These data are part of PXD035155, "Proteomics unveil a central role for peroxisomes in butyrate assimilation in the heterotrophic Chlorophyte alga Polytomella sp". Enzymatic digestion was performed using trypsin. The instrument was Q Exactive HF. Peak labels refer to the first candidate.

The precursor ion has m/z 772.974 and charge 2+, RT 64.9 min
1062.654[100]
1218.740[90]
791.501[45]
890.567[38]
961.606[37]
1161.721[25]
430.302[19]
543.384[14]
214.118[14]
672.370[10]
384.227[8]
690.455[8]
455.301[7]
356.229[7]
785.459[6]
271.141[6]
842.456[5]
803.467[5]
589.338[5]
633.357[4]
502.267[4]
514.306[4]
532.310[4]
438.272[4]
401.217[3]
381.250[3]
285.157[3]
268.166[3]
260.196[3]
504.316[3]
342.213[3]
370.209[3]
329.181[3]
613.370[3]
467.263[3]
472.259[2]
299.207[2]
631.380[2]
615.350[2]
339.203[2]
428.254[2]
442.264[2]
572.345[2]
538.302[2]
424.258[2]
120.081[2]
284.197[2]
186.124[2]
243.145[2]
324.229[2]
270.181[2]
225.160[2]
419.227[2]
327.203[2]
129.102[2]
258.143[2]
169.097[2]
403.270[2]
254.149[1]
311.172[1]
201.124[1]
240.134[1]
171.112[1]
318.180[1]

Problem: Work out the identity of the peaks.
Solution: immonium F 120.08, y(1)-H2O 129.10, internal LG 171.11, a(3) 186.12, internal VT 201.12, b(3) 214.12, internal GVT-H2O 240.13, internal GVT 258.14, y(2) 260.20, internal GVL 270.18, internal LGL 284.20, a(4) 299.21, internal FLG 318.18, b(4) 327.20, internal GVTA 329.18, a(5) 356.23, b(5) 384.23, internal AVTF 419.23, y(4) 430.30, y(5) 543.38, y(6) 690.46, y(7) 791.50, y(8) 890.57, y(9) 961.61, y(10) 1062.65, y(11) 1161.72, y(12) 1218.74

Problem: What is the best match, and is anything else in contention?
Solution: GGVLGVTAVTFLGLLK
Confidence: firm

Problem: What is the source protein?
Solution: Succinate dehydrogenase [ubiquinone] cytochrome b small subunit (PPAR00522_LOCUS734, A0A7S0UJ94, Polytomella parva), residues 83 to 98.